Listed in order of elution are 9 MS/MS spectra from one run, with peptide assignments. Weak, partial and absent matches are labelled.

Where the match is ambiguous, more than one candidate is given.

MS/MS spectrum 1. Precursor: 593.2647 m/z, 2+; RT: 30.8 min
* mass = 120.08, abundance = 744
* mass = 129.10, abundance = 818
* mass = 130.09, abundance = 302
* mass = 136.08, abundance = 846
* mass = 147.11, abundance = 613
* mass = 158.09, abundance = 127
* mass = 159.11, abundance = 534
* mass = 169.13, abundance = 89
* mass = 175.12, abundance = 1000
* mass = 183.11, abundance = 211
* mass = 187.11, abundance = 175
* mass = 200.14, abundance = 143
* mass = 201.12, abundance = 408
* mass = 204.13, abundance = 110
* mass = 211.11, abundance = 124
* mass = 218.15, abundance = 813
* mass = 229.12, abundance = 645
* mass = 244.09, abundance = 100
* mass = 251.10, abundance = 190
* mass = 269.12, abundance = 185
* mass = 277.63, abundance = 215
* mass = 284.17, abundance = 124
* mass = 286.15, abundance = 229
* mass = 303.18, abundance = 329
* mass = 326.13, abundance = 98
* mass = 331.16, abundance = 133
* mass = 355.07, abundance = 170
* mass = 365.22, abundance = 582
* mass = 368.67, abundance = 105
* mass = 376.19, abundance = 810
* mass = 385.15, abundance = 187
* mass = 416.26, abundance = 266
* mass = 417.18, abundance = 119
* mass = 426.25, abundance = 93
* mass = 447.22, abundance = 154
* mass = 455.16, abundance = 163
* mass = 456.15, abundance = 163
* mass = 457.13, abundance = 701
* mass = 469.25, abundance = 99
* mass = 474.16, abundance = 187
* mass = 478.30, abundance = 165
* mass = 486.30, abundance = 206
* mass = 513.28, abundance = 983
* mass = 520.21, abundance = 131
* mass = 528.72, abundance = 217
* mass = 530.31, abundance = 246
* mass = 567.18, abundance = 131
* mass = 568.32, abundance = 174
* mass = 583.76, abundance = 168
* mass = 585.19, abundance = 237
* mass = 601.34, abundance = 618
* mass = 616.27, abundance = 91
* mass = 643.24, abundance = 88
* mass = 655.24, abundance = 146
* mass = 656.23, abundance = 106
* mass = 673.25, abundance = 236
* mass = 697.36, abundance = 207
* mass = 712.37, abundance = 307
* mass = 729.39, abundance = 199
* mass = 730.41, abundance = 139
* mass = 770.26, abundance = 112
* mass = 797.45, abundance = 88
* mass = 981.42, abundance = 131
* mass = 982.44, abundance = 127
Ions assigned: 175.12 y1, 303.18 y2, 416.26 y3, 530.31 y4, 601.34 y5, 729.39 y6, 187.11 b2, 457.13 b4, 585.19 b5, 656.23 b6, 158.09 y1-NH3, 286.15 y2-NH3, 513.28 y4-NH3, 712.37 y6-NH3, 981.42 y8-H2O, 567.18 b5-H2O, 159.11 a2
Best match: SVMDQANLQR plus an aluminium ion in place of three protons (+23.958 Da), site not determined
P(correct): 90%

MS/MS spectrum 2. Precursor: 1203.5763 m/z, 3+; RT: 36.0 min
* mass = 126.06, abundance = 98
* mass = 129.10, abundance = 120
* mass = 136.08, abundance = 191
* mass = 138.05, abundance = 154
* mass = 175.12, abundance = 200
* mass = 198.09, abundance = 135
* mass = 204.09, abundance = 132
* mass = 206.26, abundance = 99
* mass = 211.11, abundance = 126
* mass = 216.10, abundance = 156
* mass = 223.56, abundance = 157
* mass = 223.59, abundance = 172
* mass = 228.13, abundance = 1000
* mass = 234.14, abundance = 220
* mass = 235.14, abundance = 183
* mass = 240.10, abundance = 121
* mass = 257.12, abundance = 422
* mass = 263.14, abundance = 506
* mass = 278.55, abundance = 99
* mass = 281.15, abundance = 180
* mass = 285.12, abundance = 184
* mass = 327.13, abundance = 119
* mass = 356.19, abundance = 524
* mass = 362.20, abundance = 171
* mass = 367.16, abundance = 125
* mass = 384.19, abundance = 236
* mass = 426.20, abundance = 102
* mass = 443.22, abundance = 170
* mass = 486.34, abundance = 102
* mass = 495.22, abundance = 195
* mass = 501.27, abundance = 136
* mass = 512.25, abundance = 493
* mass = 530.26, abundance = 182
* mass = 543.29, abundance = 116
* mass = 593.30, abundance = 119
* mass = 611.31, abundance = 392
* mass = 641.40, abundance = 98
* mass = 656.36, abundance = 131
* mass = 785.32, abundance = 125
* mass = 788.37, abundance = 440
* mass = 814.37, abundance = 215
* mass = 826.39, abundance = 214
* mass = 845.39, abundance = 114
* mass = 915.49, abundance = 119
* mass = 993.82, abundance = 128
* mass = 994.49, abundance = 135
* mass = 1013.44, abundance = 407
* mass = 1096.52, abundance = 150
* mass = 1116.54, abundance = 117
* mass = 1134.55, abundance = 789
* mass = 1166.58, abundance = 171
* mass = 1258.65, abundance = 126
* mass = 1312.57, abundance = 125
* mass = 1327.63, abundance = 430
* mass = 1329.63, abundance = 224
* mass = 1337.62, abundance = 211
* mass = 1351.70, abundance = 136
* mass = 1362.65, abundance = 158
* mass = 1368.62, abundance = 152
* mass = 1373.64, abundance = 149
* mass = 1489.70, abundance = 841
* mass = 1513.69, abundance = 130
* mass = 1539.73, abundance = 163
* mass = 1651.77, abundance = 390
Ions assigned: 234.14 y2, 1651.77 y15, 826.39 y15++, 1489.70 y28++, 228.13 b2, 356.19 b3, 443.22 b4, 530.26 b5, 129.10 y1-H2O, 211.11 b2-NH3, 426.20 b4-NH3, 512.25 b5-H2O, 611.31 b6-H2O, 1362.65 b26-H2O++
Best match: VQQSSVPSASTSEKPVLDDQRPSASC(cam)SQSSLESK picked at isotope +2
P(correct): 60%
Alternatives: something unlisted (prob. 40%)

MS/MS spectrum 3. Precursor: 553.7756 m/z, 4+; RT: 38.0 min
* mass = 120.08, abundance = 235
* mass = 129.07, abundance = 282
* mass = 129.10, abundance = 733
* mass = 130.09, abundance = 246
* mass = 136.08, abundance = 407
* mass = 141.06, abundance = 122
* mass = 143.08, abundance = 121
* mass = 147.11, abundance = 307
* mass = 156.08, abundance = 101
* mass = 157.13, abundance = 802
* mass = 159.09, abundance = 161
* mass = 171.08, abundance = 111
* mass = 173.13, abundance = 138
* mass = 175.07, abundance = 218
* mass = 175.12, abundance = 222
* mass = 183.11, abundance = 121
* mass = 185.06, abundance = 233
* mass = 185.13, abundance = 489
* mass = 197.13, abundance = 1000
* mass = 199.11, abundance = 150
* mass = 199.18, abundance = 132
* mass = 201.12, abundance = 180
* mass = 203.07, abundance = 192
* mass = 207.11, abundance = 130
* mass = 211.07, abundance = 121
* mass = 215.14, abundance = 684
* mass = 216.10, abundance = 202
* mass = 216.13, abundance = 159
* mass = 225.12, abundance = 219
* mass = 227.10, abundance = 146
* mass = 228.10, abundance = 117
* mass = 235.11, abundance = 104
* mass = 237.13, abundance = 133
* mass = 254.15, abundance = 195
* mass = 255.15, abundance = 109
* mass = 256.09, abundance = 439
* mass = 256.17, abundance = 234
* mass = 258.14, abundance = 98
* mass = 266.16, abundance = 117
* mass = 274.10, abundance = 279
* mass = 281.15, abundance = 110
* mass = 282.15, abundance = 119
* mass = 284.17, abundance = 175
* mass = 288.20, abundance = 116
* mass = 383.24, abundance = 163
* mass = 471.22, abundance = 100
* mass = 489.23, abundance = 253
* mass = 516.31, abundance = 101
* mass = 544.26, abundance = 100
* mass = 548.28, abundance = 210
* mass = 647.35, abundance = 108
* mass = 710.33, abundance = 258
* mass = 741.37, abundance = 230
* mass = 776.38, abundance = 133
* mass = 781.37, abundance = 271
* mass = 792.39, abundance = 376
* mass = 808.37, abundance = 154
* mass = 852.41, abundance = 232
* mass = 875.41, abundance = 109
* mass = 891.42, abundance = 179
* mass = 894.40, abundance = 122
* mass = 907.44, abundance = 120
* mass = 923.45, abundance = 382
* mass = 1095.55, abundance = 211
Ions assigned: 147.11 y1, 284.17 y2, 383.24 y3, 741.37 y6, 1095.55 y9, 548.28 y9++, 792.39 y14++, 129.10 y1-H2O, 130.09 y1-NH3, 266.16 y2-H2O, 225.12 b2-H2O, 215.14 a2, 256.09 int. N(deam)SA-H2O, 274.10 int. N(deam)SA, 159.09 Imm-W
Best match: ELN(deam)SAIGTSKDPEKWGDVHK
P(correct): 90%
Order not shown by the fragments: E1-I6, G7-D11, P12-K14, W15-D17

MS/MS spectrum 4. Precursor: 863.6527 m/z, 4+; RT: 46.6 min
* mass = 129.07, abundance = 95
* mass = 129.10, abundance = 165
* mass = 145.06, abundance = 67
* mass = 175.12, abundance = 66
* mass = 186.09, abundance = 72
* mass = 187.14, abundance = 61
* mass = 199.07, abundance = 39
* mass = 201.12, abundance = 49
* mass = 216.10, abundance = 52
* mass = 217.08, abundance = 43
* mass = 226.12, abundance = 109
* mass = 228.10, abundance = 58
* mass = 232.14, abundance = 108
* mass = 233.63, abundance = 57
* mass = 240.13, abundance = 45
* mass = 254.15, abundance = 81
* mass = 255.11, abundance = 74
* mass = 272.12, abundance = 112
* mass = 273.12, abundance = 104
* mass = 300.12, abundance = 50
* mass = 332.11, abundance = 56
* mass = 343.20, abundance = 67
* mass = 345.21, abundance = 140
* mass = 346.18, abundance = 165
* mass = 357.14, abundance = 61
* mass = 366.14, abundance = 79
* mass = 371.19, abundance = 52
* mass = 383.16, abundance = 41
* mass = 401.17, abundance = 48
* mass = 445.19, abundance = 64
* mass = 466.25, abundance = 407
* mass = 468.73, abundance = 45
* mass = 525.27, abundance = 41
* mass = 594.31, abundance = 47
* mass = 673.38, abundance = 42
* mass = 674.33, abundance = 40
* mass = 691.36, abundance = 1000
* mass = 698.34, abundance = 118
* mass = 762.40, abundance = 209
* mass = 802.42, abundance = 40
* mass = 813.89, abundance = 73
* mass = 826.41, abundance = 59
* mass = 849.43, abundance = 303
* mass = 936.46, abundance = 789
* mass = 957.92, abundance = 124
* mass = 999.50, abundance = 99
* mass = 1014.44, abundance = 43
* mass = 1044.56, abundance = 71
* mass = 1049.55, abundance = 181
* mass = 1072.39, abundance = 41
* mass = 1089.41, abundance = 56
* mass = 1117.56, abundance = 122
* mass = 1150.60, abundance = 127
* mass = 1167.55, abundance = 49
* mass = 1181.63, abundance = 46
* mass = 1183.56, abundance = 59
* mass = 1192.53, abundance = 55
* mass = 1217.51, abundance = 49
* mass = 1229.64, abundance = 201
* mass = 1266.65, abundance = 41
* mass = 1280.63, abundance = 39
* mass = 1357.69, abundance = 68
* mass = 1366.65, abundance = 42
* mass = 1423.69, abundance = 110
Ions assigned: 175.12 y1, 232.14 y2, 466.25 y4, 233.63 y4++, 594.31 y5, 691.36 y6, 346.18 y6++, 762.40 y7, 849.43 y8, 936.46 y9, 468.73 y9++, 1049.55 y10, 525.27 y10++, 1150.60 y11, 1423.69 y14, 1117.56 y22++, 129.07 b2, 186.09 b3, 273.12 b4, 401.17 b5, 1089.41 b11, 1217.51 b12, 957.92 b19++, 674.33 y6-NH3, 255.11 b4-H2O, 1072.39 b11-NH3, 1192.53 b24-H2O++, 145.06 int. GS, 199.07 int. SE-H2O, 201.12 int. LS, 216.10 int. SQ, 217.08 int. SE, 226.12 int. PQ, 254.15 int. PGV, 332.11 int. EDS, 445.19 int. LSED
Best match: GAGSQEDSDNQKPGVLSEDIGSETISSAPQPHGR picked at isotope +1
P(correct): 99%
Order not shown by the fragments: G1-A2, E6-Q11, P13-D19, G21-E23, P31-H32

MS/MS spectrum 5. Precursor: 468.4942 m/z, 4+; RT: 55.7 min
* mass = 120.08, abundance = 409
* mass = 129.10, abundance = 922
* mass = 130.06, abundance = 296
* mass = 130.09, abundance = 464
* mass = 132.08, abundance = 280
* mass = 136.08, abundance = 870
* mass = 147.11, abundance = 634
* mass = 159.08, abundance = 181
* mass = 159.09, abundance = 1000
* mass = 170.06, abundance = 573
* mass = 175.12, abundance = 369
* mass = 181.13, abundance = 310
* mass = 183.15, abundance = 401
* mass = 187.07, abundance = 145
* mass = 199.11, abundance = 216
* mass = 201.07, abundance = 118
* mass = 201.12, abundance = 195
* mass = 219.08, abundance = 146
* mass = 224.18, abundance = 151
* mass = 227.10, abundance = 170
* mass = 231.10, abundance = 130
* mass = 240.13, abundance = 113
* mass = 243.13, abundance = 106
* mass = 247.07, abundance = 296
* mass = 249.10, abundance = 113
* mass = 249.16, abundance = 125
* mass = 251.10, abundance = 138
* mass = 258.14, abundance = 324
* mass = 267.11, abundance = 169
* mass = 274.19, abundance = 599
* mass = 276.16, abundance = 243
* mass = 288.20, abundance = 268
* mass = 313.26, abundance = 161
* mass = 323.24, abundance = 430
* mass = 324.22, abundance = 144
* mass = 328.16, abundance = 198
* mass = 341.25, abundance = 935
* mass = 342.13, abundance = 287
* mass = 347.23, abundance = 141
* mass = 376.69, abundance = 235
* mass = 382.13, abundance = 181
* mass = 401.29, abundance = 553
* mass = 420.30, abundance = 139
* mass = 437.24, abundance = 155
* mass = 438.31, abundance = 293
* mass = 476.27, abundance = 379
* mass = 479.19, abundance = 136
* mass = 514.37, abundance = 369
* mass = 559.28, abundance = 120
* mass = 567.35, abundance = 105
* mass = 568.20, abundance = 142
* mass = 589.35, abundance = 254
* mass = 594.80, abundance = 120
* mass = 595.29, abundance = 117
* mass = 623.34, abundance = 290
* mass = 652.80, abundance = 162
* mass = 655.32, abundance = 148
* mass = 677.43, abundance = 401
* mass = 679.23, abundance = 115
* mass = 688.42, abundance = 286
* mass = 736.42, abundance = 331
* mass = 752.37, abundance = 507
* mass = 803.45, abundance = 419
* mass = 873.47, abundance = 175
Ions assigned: 147.11 y1, 276.16 y2, 476.27 y4, 623.34 y5, 736.42 y6, 873.47 y7, 437.24 y7++, 559.28 y9++, 594.80 y10++, 341.25 b3, 438.31 b4, 567.35 b5, 129.10 y1-H2O, 130.09 y1-NH3, 258.14 y2-H2O, 224.18 b2-H2O, 323.24 b3-H2O, 420.30 b4-H2O, 313.26 a3, 342.13 int. PED, 382.13 int. DEH, 120.08 Imm-F
Best match: KLVPEDADEHLFSLEK picked at isotope +1
P(correct): 99%
Order not shown by the fragments: K1-V3, D8-E9, S13-L14

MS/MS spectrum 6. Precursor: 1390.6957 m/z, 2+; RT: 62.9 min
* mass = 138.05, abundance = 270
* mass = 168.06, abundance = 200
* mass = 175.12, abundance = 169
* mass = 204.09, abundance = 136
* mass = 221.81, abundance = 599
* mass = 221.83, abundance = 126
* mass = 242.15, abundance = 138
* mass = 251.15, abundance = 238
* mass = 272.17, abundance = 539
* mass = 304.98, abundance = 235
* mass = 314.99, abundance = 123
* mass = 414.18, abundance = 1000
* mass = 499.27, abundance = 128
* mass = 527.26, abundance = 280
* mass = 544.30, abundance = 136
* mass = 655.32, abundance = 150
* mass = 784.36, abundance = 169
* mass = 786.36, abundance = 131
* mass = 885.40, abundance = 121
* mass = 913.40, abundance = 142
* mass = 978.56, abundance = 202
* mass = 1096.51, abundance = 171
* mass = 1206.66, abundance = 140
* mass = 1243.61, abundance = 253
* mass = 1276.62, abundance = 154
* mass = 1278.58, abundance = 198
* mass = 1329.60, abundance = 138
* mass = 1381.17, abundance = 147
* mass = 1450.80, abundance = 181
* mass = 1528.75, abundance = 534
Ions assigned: 978.56 y8, 1206.66 y10, 414.18 b3, 527.26 b4, 655.32 b5, 784.36 b6, 913.40 b7, 1329.60 b11, 1096.51 b9-NH3, 499.27 a4, 1381.17 parent-NH3++
Best match: FEHLQEETVTDKDLDKDSLQLFK picked at isotope +2
P(correct): 90%
Order not shown by the fragments: F1-H3, T8-D11, K12-D13, L14-D15, K16-K23

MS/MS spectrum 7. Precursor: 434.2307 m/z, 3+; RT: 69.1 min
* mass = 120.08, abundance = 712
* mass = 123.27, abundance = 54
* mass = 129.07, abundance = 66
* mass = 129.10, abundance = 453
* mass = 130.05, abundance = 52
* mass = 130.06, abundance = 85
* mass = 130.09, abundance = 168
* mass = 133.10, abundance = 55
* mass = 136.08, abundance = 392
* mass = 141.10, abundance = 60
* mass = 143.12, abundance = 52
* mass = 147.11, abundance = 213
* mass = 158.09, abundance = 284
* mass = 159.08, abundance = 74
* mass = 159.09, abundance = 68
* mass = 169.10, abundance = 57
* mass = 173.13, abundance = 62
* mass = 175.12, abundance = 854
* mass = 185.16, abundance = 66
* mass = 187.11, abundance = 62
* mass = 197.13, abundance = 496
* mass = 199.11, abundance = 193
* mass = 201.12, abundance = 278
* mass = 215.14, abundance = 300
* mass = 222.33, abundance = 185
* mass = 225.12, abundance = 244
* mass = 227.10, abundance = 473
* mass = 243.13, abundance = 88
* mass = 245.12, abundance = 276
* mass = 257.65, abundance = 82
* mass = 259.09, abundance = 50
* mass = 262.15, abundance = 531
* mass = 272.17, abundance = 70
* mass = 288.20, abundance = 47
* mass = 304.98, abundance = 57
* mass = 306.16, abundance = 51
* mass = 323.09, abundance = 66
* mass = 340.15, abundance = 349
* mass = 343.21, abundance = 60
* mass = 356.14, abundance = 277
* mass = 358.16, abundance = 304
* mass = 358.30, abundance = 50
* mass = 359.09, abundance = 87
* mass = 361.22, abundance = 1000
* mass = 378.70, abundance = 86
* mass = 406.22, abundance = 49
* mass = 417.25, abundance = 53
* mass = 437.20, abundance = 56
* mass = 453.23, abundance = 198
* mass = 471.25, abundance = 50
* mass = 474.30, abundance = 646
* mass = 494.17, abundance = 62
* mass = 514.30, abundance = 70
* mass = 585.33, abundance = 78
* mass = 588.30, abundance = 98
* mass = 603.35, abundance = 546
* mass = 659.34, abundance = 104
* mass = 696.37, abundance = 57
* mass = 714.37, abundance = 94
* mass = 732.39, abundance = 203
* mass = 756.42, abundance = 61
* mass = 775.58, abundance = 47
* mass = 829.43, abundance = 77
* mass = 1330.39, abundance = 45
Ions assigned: 175.12 y1, 262.15 y2, 361.22 y3, 474.30 y4, 603.35 y5, 732.39 y6, 829.43 y7, 243.13 b2, 358.16 b3, 471.25 b4, 158.09 y1-NH3, 245.12 y2-NH3, 343.21 y3-H2O, 585.33 y5-H2O, 714.37 y6-H2O, 406.22 y7-H2O++, 225.12 b2-H2O, 340.15 b3-H2O, 215.14 a2, 169.10 int. VS-H2O, 187.11 int. VS, 199.11 int. PE-CO, 227.10 int. PE, 259.09 int. EE, 356.14 int. PEE
Best match: ELDLPEELVSR picked at isotope +1
P(correct): 99%
Order not shown by the fragments: E1-L2

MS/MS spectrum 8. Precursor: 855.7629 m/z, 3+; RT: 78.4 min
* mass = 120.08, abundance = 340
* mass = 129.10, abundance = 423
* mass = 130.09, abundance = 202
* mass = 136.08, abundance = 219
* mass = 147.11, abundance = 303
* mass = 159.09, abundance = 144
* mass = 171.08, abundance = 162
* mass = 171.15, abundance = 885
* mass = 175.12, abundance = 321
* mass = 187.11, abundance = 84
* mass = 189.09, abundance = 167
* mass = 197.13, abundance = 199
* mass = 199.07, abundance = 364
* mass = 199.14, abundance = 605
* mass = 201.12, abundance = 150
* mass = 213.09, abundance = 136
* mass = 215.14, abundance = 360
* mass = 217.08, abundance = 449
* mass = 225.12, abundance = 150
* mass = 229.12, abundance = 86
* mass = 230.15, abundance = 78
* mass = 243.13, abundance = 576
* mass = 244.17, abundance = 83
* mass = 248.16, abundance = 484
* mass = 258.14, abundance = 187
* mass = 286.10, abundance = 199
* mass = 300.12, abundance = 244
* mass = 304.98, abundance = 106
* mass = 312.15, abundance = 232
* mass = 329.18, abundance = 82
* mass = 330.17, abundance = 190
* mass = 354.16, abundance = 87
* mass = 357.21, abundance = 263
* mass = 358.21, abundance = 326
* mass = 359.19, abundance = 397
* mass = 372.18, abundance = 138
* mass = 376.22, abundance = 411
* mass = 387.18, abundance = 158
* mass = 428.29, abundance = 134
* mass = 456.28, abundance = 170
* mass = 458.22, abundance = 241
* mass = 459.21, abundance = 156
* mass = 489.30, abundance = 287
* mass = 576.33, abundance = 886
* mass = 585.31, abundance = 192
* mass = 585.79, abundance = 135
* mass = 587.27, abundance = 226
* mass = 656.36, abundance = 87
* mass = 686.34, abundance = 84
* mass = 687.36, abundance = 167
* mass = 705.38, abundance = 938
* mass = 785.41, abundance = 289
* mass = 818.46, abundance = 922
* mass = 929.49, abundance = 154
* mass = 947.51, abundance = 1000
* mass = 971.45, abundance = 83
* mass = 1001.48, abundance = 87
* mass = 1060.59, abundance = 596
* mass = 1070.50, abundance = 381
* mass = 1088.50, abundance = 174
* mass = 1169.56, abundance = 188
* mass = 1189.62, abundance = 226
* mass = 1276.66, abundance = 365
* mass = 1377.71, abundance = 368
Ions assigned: 147.11 y1, 248.16 y2, 376.22 y3, 489.30 y4, 576.33 y5, 705.38 y6, 818.46 y7, 947.51 y8, 1060.59 y9, 1189.62 y10, 1276.66 y11, 1377.71 y12, 199.14 b2, 456.28 b5, 656.36 b7, 785.41 b8, 1001.48 b10, 1088.50 b11, 129.10 y1-H2O, 130.09 y1-NH3, 230.15 y2-H2O, 358.21 y3-H2O, 359.19 y3-NH3, 929.49 y8-H2O, 1070.50 b11-H2O, 1169.56 b12-H2O, 171.15 a2, 428.29 a5, 171.08 int. TS-H2O, 187.11 int. VS, 189.09 int. TS, 199.07 int. ES-H2O, 201.12 int. VT, 215.14 int. LE-CO, 217.08 int. ES, 225.12 int. LE-H2O, 243.13 int. LE, 258.14 int. SGL, 312.15 int. SEL-H2O, 329.18 int. SLQ, 330.17 int. SEL, 354.16 int. ELE-H2O, 357.21 int. VSGL, 372.18 int. ELE, 387.18 int. SGLE, 458.22 int. ESLQ, 459.21 int. SELE
Best match: VVSGLEAESESVTSELEIESLQTK picked at isotope +1
P(correct): 99%
Order not shown by the fragments: S3-L5, E6-A7, S9-E10

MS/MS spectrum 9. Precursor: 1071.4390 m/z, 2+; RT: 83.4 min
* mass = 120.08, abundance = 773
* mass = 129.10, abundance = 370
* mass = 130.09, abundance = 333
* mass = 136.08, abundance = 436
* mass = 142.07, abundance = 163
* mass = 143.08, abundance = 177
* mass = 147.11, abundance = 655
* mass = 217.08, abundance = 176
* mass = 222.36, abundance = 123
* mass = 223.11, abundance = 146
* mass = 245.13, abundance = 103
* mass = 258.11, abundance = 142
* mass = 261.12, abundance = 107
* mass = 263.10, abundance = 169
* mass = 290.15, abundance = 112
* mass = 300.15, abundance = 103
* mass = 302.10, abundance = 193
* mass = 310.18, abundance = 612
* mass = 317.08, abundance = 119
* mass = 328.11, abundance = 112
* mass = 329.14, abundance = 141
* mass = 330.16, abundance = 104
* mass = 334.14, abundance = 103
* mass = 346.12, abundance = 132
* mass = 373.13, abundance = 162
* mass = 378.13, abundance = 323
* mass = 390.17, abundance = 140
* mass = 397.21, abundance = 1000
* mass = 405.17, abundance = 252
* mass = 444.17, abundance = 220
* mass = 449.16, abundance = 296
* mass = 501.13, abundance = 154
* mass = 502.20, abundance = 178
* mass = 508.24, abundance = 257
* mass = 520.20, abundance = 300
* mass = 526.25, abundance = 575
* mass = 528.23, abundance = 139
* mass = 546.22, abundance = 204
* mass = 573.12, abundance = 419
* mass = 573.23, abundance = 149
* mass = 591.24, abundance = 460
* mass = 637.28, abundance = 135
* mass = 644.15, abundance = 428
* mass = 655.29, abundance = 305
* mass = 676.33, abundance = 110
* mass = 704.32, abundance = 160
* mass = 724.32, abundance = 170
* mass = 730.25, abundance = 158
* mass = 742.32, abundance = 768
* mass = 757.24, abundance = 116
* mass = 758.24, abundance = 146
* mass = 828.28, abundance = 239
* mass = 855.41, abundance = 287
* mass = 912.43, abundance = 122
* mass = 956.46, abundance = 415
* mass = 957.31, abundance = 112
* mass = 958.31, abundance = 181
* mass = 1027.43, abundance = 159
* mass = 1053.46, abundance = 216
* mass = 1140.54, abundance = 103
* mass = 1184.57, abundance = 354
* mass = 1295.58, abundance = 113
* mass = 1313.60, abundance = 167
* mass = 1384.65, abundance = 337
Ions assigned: 290.15 y2, 405.17 y3, 520.20 y4, 591.24 y5, 573.23 y5-H2O
Best match: N(deam)LWSM(ox)PHDVSHTEADDDR
P(correct): 25%
Alternatives: something unlisted (prob. 75%)

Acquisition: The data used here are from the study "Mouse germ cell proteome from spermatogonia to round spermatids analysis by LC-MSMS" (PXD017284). Sample: Mus musculus. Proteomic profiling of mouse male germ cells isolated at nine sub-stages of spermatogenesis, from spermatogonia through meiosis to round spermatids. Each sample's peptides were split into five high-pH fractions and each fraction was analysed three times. The sample: material: male germ cells; time: round spermatids; fraction: fraction 1. Protease for the digest: trypsin. Fragmentation was carried out by HCD, with Q Exactive HF as the instrument.